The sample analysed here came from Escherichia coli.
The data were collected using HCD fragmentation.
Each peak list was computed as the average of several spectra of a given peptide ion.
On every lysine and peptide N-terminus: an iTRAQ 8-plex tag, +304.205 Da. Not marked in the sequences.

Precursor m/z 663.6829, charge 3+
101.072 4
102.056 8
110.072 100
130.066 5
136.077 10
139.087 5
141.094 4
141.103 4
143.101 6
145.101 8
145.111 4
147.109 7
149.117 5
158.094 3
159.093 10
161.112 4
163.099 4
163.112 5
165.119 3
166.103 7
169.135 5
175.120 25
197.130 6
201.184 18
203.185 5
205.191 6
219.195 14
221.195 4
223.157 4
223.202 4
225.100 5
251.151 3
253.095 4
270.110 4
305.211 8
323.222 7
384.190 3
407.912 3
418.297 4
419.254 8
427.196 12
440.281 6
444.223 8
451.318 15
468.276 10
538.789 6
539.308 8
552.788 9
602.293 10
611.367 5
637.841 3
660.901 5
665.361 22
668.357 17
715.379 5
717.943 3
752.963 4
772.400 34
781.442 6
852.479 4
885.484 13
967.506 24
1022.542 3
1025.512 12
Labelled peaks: {"y1 +R": 175.120, "y4 +PGD": 444.223, "y6 +SA": 602.293, "y7 +L": 715.379, "y8 +G": 772.400, "y9 +L": 885.484, "y10 +H": 1022.542, "b1 +Y": 468.276, "b3 +AE": 668.357, "b4 +I": 781.442, "b5 +A": 852.479, "b6 +D": 967.506, "b7++ +H": 552.788, "b9++ +LG": 637.841, "y1-NH3": 158.094, "y4-NH3": 427.196, "a1": 440.281, "int HL-CO": 223.157, "int DH-CO": 225.100, "int HL": 251.151, "int DH": 253.095, "int PGD": 270.110, "Imm-E": 102.056, "Imm-H": 110.072, "Imm-Y": 136.077, "cleaved tag": 305.211}
Interpretation: YAEIADHLGLSAPGDR
Estimated probability: 0.99
Modified residues: only the fixed ones
Formula: C80[13C]7H137N24[15N]O28
Theoretical neutral mass: 1988.0270 Da
Matched intensity: 57%
Bond coverage: 11 of 15